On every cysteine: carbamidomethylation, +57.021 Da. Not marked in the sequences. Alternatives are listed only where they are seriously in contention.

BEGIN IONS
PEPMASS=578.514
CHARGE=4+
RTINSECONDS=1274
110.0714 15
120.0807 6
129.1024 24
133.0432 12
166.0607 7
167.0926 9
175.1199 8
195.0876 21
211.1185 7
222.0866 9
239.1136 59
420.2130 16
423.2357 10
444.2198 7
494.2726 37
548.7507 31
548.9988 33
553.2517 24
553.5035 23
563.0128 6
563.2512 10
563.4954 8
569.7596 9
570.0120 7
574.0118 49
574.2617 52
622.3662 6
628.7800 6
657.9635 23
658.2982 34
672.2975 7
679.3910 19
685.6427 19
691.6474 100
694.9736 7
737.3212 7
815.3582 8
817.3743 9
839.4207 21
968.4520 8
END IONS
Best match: THTGERPFECQECGKAFTR
How sure: 99%
Other candidates: nothing close
Chemical formula: C96H147N31O32S2
Explained intensity: 72%
Cleavages seen: 12 of 18
Neutral mass: 2310.027 Da
Order not fixed by the main ion series: G4-R6, P7-E9, C10-Q11, F17-T18
Matched peaks: immonium H at 110.0714, immonium F at 120.0807, immonium C(cam) at 133.0432, y1 at 175.1199, a2 at 211.1185, b2 at 239.1136, y7++ at 420.2130, y3 at 423.2357, int(TGER) at 444.2198, y4 at 494.2726, y18++++ at 553.2517, y18++++ 13C at 553.5035, prec-H2O++++ at 574.0118, prec-NH3++++ at 574.2617, y5 at 622.3662, y10++ at 628.7800, y16+++ at 657.9635, y16+++ 13C at 658.2982, b11++ at 672.2975, y6 at 679.3910, y17+++ at 691.6474, y13++ at 815.3582, y7 at 839.4207, y8 at 968.4520

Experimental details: Sample details: run type: standard. Fragmentation mode: HCD. The sample consists of synthetic peptides.